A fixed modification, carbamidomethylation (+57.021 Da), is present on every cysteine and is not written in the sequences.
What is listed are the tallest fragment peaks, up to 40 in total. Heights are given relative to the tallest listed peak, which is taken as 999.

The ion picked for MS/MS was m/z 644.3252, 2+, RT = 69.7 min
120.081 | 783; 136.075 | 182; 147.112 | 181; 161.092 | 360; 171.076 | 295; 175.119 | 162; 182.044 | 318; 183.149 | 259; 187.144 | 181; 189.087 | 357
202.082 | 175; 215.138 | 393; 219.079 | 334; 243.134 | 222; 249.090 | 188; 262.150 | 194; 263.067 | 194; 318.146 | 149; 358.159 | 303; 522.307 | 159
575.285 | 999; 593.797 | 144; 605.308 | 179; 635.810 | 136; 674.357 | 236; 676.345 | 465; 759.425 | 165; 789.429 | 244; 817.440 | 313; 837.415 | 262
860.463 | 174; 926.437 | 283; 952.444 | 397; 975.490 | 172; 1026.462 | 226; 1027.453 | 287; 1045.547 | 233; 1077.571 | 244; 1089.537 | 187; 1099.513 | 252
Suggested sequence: TPNDAIAGLMER
Chance of being right: 0.90
Chemical formula: C53H90N16O19S
Calculated monoisotopic mass: 1286.6289 Da
Matched intensity: 17%
Bond coverage: 8 of 11
Taxon: Bacteroides intestinalis
Measured neutral mass: 1286.636 Da
Order not shown by the fragments: G8-E11
Peak assignments: y_1+ = 175.119, y_11++ = 593.797, y_5+ = 605.308, parent-NH3++ = 635.810, y_6+ = 676.345, y_7+ = 789.429, y_8+ = 860.463, y_9+ = 975.490, y_10+ = 1089.537
Probable second peptide in the scan: TSFDYVPEMAK (2+, m/z 644.30): y_1+ = 147.112, b_2+ = 189.087, y_5+ = 575.285, y_6+ = 674.357, y_7+ = 837.415, y_8+ = 952.444, y_9+ = 1099.513

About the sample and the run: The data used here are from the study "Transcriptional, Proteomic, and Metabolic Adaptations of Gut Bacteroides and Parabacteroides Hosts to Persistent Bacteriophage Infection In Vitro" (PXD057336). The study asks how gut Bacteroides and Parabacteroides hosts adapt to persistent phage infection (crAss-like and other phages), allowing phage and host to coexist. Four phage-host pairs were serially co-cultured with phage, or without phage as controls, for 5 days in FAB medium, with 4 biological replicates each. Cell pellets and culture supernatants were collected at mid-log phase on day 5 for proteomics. The proteins were cleaved with trypsin. Precursors were fragmented using HCD; instrument: Orbitrap Exploris 480.